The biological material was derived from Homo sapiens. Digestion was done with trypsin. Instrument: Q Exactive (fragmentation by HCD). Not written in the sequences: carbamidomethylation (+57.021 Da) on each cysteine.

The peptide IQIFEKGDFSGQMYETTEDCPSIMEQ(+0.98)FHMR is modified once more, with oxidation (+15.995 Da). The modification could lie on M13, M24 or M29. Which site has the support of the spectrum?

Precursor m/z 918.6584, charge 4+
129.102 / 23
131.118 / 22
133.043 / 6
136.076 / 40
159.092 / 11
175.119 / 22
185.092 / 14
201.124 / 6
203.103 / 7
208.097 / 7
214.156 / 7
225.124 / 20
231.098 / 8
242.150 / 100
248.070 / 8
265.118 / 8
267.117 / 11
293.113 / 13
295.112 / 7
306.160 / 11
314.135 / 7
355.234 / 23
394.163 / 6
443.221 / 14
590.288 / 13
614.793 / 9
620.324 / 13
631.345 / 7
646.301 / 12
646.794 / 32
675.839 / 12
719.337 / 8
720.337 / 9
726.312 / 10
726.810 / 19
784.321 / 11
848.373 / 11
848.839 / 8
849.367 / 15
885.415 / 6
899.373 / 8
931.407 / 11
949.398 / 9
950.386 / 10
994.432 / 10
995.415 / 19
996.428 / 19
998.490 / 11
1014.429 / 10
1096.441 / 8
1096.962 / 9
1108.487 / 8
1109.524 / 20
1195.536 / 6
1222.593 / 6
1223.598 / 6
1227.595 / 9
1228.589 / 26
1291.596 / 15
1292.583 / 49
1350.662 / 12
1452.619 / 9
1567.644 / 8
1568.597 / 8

The answer is M24, corresponding to IQIFEKGDFSGQMYETTEDCPSIM(+15.99)EQ(+0.98)FHMR. What is seen for y(2) at 306.160, y(3) at 443.221 and y(4) at 590.288 fits M24 and does not fit M29. Take y(10)^2 at 646.794, y(11)^2 at 726.810 and y(10) at 1292.583: this evidence fits M24 and not M13.

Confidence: 0.99
Fragment annotation: y(1) at 175.119, y(2) at 306.160, y(3) at 443.221, y(4) at 590.288, y(5) at 719.337, y(6) at 848.373, y(7) at 995.415, y(8) at 1108.487, y(9) at 1195.536, y(10) at 1292.583, y(10)^2 at 646.794, y(11) at 1452.619, y(11)^2 at 726.810, y(12) at 1567.644, y(12)^2 at 784.321, y(13)^2 at 848.839, y(14)^2 at 899.373, y(16)^2 at 1014.429, b(2) at 242.150, b(3) at 355.234, b(5) at 631.345, b(11) at 1222.593, b(12) at 1350.662, b(12)^2 at 675.839, y(7)-CH4SO at 931.407, y(10)-CH4SO at 1228.589, y(10)-CH4SO^2 at 614.793, b(2)-NH3 at 225.124, a(2) at 214.156, int(PS) at 185.092, int(SI) at 201.124, int(TT) at 203.103, int(ET) at 231.098, int(YE-CO) at 265.118, int(MY-CO) at 267.117, int(YE) at 293.113, int(MY) at 295.112, int(YET) at 394.163, immonium C(cam) at 133.043, immonium Y at 136.076, b(11) isotope at 1223.598